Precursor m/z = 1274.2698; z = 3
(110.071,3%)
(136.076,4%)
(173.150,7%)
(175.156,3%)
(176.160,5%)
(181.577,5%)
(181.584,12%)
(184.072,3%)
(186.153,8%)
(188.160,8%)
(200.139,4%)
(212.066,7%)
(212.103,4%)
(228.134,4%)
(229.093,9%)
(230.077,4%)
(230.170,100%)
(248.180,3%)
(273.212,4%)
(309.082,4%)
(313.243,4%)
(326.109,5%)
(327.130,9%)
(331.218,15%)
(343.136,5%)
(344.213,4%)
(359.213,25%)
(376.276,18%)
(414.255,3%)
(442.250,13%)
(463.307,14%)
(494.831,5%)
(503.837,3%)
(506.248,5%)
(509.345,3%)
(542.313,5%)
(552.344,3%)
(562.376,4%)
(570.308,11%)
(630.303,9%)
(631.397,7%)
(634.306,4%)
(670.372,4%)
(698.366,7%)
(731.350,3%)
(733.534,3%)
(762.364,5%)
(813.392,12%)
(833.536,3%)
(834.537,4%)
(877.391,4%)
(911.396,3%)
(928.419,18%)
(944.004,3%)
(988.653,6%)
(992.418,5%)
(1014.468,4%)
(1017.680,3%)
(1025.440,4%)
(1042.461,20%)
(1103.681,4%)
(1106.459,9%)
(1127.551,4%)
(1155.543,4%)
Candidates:
#1 [+229.1629]-EM[+15.9949]QQDDNINNNIYPNDLNNDDK[+229.1629]S[+79.9663]VSK[+229.1629] (confidence 0.99)
Modified residues: a TMT 6/10/11-plex tag on the N-terminus, oxidation on M2, a TMT 6/10/11-plex tag on K22, phosphorylation on S23 and a TMT 6/10/11-plex tag on K26
Calculated mass: 3819.7867 Da
Precursor error: +0.2 ppm
Share of listed intensity explained: 67%
Protein's organism: Plasmodium falciparum
Observed mass: 3819.788 Da
Labelled peaks: {"136.08": "immonium Y", "230.17": "intact tag", "327.13": "int. PND", "331.22": "a1", "343.14": "int. NNN", "359.21": "b1", "376.28": "y1", "442.25": "b2-CH4SO", "463.31": "y2", "494.83": "y5-H3PO4^2+", "506.25": "b2", "552.34": "y6-H3PO4^2+", "562.38": "y3", "570.31": "b3-CH4SO", "631.40": "y4-H3PO4", "634.31": "b3", "698.37": "b4-CH4SO", "762.36": "b4", "813.39": "b5-CH4SO", "877.39": "b5", "928.42": "b6-CH4SO", "988.65": "y5-H3PO4", "992.42": "b6", "1042.46": "b7-CH4SO", "1103.68": "y6-H3PO4", "1106.46": "b7", "1155.54": "b8-CH4SO"}

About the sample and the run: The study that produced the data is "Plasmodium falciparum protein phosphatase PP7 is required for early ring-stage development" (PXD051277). The biological source of the sample is Plasmodium falciparum 3D7. Sample details: strain: 3D7 DiCre PP7-HA:loxP; material: schizonts (saponin-lysed parasite pellet); medium: RPMI 1640 with Albumax II in human erythrocytes; extract: SMOAC phosphopeptide enrichment, basic reversed-phase fractionation; tmt channels: vehicle (DMSO) vs rapamycin-induced PP7 disruption, 5 each; fraction: fraction 4. Digestion enzyme: trypsin. Acquisition: HCD on Orbitrap Eclipse.